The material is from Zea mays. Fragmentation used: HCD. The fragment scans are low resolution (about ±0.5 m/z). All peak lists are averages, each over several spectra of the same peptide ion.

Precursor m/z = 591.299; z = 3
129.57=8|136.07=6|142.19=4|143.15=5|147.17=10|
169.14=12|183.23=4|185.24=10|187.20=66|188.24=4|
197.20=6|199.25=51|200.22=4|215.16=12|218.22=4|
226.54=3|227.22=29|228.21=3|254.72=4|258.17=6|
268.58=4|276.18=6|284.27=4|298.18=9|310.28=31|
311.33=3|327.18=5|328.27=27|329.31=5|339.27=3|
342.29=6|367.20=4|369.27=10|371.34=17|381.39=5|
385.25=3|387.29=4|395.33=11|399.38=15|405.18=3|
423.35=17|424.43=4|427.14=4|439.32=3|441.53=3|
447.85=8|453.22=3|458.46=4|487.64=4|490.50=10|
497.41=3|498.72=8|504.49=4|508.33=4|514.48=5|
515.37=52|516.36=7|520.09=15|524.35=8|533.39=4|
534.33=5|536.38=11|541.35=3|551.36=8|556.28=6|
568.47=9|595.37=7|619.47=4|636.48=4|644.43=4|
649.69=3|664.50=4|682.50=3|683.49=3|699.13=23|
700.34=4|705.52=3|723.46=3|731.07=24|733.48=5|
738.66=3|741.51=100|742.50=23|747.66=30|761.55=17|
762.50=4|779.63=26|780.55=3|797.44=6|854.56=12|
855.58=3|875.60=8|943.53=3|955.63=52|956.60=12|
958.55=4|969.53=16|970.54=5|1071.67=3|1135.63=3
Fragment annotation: y1 +K = 147.17; y3 +FE = 423.35; y4 +Q = 551.36; y5 +I = 664.50; y6 +P = 761.55; y7 +N = 875.60; y11++ = 682.50; y12++ +P = 731.07; y13++ +P = 779.63; y13+++ = 520.09; b2 +TL = 215.16; y4-H2O = 533.39; b2-H2O = 197.20; a2 = 187.20; a3 = 284.27; y3 isotope = 424.43; y6 isotope = 762.50
First choice: TLPPGFHM[+15.9949]NPIQFEK
Match probability: 99%
Molecular formula: C82H122N20O22S
Monoisotopic mass: 1770.8763 Da